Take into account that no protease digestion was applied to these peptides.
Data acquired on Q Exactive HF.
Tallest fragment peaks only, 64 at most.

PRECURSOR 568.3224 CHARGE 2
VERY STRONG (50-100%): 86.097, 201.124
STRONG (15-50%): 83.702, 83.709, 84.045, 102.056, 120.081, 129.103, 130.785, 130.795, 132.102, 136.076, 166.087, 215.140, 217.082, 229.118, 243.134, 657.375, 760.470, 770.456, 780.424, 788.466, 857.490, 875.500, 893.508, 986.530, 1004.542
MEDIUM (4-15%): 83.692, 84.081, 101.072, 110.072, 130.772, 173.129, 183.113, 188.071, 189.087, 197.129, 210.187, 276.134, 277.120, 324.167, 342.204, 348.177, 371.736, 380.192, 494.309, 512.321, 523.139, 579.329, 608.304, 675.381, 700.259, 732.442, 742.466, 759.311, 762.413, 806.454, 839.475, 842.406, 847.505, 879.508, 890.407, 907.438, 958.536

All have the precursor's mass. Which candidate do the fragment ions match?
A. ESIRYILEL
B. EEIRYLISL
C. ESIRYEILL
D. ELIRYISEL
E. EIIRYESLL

Answer: D

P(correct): 99%
Peak labels: y1 = 132.102 | y3 = 348.177 | y6 = 780.424 | y7 = 893.508 | b2 = 243.134 | b4 = 512.321 | b5 = 675.381 | b6 = 788.466 | b7 = 875.500 | b8 = 1004.542 | y6-H2O = 762.413 | b4-H2O = 494.309 | b5-H2O = 657.375 | b6-H2O = 770.456 | b7-H2O = 857.490 | b8-H2O = 986.530 | a1 = 102.056 | a2 = 215.140 | a6 = 760.470 | a7 = 847.505 | int(IS-CO) = 173.129 | int(IS-H2O) = 183.113 | int(SE-CO) = 189.087 | int(IS) = 201.124 | int(SE) = 217.082 | immonium E-H2O = 84.045 | immonium L/I = 86.097 | immonium Y = 136.076